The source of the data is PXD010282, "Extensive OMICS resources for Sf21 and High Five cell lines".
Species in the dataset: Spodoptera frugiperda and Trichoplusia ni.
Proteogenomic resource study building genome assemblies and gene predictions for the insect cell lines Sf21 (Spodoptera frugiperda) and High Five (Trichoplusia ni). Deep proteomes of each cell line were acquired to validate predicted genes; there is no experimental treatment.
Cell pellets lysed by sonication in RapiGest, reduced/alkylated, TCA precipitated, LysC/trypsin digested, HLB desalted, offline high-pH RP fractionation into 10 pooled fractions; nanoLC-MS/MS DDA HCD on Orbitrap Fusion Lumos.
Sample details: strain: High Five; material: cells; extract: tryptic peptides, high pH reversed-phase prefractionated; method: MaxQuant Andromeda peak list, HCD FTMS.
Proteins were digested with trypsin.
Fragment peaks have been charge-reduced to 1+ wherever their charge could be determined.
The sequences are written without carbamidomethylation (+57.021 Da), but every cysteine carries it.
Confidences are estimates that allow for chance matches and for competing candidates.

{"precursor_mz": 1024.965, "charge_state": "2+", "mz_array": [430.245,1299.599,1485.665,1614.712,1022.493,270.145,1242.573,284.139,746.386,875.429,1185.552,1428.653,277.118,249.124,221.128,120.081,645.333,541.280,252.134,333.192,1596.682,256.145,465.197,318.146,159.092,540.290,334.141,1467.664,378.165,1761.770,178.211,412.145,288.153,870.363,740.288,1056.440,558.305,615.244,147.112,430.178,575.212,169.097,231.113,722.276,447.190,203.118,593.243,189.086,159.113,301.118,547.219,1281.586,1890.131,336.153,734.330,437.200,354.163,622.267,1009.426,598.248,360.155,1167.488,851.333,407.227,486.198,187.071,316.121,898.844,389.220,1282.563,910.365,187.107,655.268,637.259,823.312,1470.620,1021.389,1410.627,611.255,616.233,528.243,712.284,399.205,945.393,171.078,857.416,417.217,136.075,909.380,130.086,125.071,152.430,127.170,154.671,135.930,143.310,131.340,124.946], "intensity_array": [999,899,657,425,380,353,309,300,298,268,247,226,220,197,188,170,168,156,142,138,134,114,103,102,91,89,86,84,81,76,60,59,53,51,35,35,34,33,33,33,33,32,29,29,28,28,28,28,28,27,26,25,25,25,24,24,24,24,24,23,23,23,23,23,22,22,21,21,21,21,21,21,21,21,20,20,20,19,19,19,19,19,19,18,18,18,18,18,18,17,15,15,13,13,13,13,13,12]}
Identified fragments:
147.112  y1
333.192  y2
430.245  y3
558.305  y4
645.333  y5
746.386  y6
875.429  y7
1022.493  y8
1185.552  y9
1242.573  y10
1299.599  y11
1428.653  y12
1485.665  y13
1614.712  y14
1761.770  y15
187.107  b2
288.153  b3
130.086  y1-NH3
540.290  y4-H2O
541.280  y4-NH3
857.416  y7-H2O
1281.586  y11-H2O
1282.563  y11-NH3
1410.627  y12-H2O
1467.664  y13-H2O
734.330  y13-H2O++
1596.682  y14-H2O
169.097  b2-H2O
270.145  b3-H2O
417.217  b4-H2O
1009.426  b10-H2O
159.113  a2
171.078  int(ST-H2O)
187.071  int(EG)
189.086  int(ST)
221.128  int(TF-CO)
231.113  int(TF-H2O)
249.124  int(TF)
256.145  int(PW-CO)
277.118  int(FE)
284.139  int(PW)
318.146  int(STF-H2O)
334.141  int(FEG)
336.153  int(STF)
360.155  int(TFE-H2O)
378.165  int(TFE)
465.197  int(STFE)
120.081  imm(F)
136.075  imm(Y)
159.092  imm(W)
Best match: VSTFEGEGGYFETSQPWK
ID confidence: 0.99
Other candidates: nothing close
Elemental formula: C94H129N21O31 | Calculated monoisotopic mass: 2047.9163 Da | Cleavages seen: 16 of 17 | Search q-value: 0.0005 | Protein: Uncharacterized protein LOC113495595 isoform X1 (LOC113495595, A0A7E5VPD6) | Organism: Trichoplusia ni | Neutral mass: 2047.915 Da | Order not fixed by the main ion series: V1-S2